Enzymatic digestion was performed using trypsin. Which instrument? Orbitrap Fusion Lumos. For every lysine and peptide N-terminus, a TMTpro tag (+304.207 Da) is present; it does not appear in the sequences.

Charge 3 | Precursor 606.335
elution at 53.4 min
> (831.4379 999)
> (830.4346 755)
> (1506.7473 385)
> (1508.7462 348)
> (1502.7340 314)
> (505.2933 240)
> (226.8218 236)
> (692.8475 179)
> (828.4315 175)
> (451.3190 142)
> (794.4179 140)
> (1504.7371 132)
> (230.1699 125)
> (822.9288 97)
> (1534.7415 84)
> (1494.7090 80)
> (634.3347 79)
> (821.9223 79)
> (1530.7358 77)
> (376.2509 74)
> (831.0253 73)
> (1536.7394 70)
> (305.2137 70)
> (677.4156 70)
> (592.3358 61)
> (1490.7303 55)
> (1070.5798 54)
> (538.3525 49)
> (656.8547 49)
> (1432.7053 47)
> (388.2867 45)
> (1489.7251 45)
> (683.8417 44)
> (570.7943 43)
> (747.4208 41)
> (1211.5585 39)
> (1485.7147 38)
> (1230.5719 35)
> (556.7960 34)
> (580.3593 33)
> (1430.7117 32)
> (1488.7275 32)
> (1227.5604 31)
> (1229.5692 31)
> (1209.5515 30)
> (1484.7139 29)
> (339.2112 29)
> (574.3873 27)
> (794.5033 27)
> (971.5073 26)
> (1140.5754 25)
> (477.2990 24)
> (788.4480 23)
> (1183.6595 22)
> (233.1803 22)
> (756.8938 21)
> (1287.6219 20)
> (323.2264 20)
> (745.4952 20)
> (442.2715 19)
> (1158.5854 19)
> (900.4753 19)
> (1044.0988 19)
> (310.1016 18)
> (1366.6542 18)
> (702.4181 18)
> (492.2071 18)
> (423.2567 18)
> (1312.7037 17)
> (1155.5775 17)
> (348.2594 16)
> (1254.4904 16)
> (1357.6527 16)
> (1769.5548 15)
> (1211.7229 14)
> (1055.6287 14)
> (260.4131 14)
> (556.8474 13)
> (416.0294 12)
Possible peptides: not identified